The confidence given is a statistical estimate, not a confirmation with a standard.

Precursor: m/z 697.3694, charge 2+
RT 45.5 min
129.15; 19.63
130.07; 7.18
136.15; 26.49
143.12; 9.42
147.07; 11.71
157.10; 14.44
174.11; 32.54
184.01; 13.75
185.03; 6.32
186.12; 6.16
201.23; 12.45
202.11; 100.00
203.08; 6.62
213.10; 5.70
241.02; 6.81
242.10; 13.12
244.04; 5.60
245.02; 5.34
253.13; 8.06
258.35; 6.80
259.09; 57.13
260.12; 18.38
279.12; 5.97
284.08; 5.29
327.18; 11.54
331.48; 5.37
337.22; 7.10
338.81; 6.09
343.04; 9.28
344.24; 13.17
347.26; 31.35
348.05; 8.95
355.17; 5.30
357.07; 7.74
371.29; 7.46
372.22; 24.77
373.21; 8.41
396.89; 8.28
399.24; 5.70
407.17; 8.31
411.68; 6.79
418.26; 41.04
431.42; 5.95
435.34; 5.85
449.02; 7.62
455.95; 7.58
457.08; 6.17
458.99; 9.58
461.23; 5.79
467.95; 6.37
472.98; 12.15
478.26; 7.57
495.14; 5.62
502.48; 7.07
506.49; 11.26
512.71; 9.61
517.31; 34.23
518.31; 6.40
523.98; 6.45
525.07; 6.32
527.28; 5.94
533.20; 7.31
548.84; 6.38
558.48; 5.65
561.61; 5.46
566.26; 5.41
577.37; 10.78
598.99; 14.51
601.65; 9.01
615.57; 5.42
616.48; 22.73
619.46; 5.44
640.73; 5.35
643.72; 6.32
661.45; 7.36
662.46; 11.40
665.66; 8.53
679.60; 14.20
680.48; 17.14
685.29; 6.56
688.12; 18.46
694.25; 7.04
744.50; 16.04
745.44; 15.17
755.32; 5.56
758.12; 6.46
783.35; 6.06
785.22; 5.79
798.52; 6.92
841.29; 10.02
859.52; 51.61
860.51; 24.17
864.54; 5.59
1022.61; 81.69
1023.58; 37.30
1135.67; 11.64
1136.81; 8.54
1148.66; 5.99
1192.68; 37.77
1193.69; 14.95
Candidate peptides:
1. NSGLYDQVVASLK - 0.99
Molecular formula: C61H100N16O21 | Calculated monoisotopic mass: 1392.7249 Da | Bond coverage: 10 of 12 | Observed mass: 1392.724 Da | Order taken from the database: N1-S2, S11-L12
Annotated peaks: y1-H2O 129.15, Y immonium 136.15, y1 147.07, a2 174.11, b2-H2O 184.01, b2 202.11, b3-NH3 242.10, b3 259.09, a4 344.24, y3 347.26, b4-NH3 355.17, b4 372.22, b4 iso1 373.21, y4 418.26, y5 517.31, y6 616.48, y7 744.50, y8 859.52, y8 iso1 860.51, y9 1022.61, y9 iso1 1023.58, y10 1135.67, y10 iso1 1136.81, y11 1192.68, y11 iso1 1193.69

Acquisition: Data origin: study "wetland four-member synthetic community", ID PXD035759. Sample conditions: organism: Ruminiclostridium cellulolyticum + Desulfovibrio vulgaris + Methanospirillum hungatei + Methanosaeta concilii; strain: H10 + Hildenborough + JF-1 + GP6; material: cells (quad-culture cell pellet); medium: modified VM medium with 10 g/L cellulose. Protease used: trypsin. The fragmentation method was HCD, and the measurements were made on LTQ Orbitrap Elite. Fragment masses are of low resolution, good to about 0.5 m/z.